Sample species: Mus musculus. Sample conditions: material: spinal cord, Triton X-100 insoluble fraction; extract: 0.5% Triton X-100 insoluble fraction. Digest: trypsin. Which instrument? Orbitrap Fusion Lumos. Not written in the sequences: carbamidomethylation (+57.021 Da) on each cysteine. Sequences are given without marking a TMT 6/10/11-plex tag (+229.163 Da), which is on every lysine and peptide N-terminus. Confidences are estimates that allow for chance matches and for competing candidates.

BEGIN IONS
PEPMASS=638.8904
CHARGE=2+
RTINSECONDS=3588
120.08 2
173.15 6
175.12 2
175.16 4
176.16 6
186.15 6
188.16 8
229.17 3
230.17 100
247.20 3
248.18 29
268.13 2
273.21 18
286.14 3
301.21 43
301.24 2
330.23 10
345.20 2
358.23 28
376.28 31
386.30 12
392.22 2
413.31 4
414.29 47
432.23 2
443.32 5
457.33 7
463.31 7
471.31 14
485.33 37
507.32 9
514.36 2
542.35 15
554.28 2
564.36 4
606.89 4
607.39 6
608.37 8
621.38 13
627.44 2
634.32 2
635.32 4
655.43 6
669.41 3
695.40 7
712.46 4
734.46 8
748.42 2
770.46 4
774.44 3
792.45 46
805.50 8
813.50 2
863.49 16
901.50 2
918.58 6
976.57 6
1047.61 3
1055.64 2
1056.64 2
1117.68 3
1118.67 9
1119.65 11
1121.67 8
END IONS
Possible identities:
1. ALAPSTMK, 99%
Monoisotopic mass: 1275.7626 Da
Mass error: +2.8 ppm
Explained intensity: 60%
Backbone bonds with an ion: 7 of 7
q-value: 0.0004
Observed mass: 1275.766 Da
Peptide ends: one end was not made by the enzyme
Fragment annotation:
intact tag	230.17
int(PST-H2O)	268.13
a1+	273.21
int(PST)	286.14
b1+	301.21
y1+	376.28
a2+	386.30
b2+	414.29
a3+	457.33
b3+	485.33
y2+	507.32
y3+	608.37
b5+	669.41
y4+	695.40
b6+	770.46
y5-H2O+	774.44
y5+	792.45
y6+	863.49
b7+	901.50
y7+	976.57